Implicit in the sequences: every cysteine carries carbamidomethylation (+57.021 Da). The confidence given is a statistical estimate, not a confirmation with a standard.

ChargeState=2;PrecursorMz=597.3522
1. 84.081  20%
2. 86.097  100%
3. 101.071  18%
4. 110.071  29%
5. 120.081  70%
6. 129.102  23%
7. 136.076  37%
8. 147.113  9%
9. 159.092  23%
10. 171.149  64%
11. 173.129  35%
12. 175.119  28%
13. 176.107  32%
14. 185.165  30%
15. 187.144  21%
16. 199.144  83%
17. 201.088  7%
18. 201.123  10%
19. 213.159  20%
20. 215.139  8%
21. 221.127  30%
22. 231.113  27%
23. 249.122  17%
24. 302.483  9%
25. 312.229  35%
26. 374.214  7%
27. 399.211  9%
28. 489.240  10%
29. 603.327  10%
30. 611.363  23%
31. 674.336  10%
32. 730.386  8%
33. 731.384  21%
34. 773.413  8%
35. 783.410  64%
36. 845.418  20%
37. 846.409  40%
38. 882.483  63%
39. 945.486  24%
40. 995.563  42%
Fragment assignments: 175.119 is y1 +R, 399.211 is y3 +HS, 611.363 is y5 +VL, 783.410 is y7 +GD, 882.483 is y8 +V, 995.563 is y9 +I, 199.144 is b2 +VV, 312.229 is b3 +I, 171.149 is a2, 185.165 is internal VI-CO, 213.159 is internal VI, 86.097 is imm(L/I), 110.071 is imm(H)
Hits:
- VVIVGDVLHSR | 99%
Modified residues: none
Elemental formula: C53H92N16O15
Monoisotopic mass: 1192.6928 Da
Matched intensity: 52%
Bonds covered: 6 of 10
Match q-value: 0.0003
Order taken from the database: G5-D6, V7-L8, H9-S10

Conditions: The origin of the sample is Microbacterium sp. Experimental condition: strain: HG3. Peptides were produced with trypsin as the protease. The measurements were made on Q Exactive HF.